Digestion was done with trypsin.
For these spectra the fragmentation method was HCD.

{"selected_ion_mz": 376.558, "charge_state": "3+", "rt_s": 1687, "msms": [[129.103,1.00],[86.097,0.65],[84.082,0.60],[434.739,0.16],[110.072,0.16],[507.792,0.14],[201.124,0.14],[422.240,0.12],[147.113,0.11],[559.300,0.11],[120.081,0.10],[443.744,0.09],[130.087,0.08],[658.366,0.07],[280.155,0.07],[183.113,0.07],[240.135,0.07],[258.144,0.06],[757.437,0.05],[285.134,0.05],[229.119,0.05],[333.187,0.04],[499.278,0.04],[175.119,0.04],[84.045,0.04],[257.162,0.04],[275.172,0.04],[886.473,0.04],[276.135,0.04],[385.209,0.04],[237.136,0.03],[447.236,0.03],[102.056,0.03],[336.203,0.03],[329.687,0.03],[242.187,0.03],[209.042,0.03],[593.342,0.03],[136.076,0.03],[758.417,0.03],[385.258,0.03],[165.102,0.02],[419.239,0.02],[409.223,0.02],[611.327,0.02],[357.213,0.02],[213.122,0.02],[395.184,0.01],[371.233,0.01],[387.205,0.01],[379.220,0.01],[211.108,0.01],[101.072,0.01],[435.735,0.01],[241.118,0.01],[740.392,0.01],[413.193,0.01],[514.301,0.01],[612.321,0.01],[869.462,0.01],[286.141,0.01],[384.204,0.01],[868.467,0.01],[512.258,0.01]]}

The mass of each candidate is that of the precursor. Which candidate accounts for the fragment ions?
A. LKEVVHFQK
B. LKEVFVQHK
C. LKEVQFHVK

A, i.e. LKEVVHFQK. Tally of matched b and y ions: 14 for A, 10 for B and 10 for C.

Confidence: 99%
Fragment assignments: 84.045 [Imm-E-H2O], 84.082 [Imm-K-NH3], 86.097 [Imm-L/I], 101.072 [Imm-Q], 102.056 [Imm-E], 110.072 [Imm-H], 120.081 [Imm-F], 129.103 [y1-H2O], 130.087 [y1-NH3], 147.113 [y1], 201.124 [EV-CO internal], 211.108 [EV-H2O internal], 229.119 [EV internal], 237.136 [VH internal], 242.187 [b2], 257.162 [y2-H2O], 258.144 [y2-NH3], 275.172 [y2], 276.135 [FQ internal], 280.155 [y4^2], 285.134 [HF internal], 329.687 [y5^2], 336.203 [VVH internal], 357.213 [KEV internal], 371.233 [b3], 379.220 [y6^2], 384.204 [VHF internal], 413.193 [HFQ internal], 422.240 [y3], 434.739 [y7-H2O^2], 443.744 [y7^2], 499.278 [y8-NH3^2], 507.792 [y8^2], 559.300 [y4], 658.366 [y5], 757.437 [y6], 868.467 [y7-H2O], 869.462 [y7-NH3], 886.473 [y7]